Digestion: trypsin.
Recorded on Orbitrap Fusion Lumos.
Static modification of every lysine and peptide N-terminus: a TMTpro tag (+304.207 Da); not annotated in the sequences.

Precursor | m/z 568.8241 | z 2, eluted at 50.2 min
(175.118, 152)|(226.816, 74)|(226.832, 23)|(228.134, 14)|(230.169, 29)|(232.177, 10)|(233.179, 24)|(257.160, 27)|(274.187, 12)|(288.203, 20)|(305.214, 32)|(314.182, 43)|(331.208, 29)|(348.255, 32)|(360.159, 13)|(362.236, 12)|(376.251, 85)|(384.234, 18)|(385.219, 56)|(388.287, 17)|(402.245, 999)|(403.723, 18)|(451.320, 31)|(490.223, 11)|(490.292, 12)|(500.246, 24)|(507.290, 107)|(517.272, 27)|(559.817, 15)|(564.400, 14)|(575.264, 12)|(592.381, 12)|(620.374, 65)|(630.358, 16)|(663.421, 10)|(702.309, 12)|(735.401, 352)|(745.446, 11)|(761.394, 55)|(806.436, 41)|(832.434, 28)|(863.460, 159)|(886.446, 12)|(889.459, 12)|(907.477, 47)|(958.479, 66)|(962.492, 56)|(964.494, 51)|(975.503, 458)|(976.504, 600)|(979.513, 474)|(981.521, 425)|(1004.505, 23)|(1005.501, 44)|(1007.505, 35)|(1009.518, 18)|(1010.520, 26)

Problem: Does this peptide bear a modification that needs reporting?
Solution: Negative.

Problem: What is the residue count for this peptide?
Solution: It has 8 residues.

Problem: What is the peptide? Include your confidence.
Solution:
#1 AMIDAGVR: secure

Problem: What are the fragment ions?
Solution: y(1) 175.12, y(2) 274.19, y(3) 331.21, y(4) 402.25, y(5) 517.27, y(6) 630.36, y(7) 761.39, b(1) 376.25, b(2) 507.29, b(3) 620.37, b(4) 735.40, b(5) 806.44, b(6) 863.46, y(2)-NH3 257.16, y(3)-NH3 314.18, y(4)-H2O 384.23, y(4)-NH3 385.22, y(5)-NH3 500.25, a(1) 348.26, a(3) 592.38, prec-H2O 2+ 559.82, int(AGV) 228.13, int(MID) 360.16, cleaved tag 305.21

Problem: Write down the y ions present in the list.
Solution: y1, y2, y3, y4, y5, y6 and y7.

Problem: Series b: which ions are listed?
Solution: b1, b2, b3, b4, b5 and b6.

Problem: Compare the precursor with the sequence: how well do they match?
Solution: We calculate m/z 568.8245, so the error is -0.7 ppm.

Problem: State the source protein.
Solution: Imidazolonepropionase (hutI, Q6MJP9), residues 318 to 325.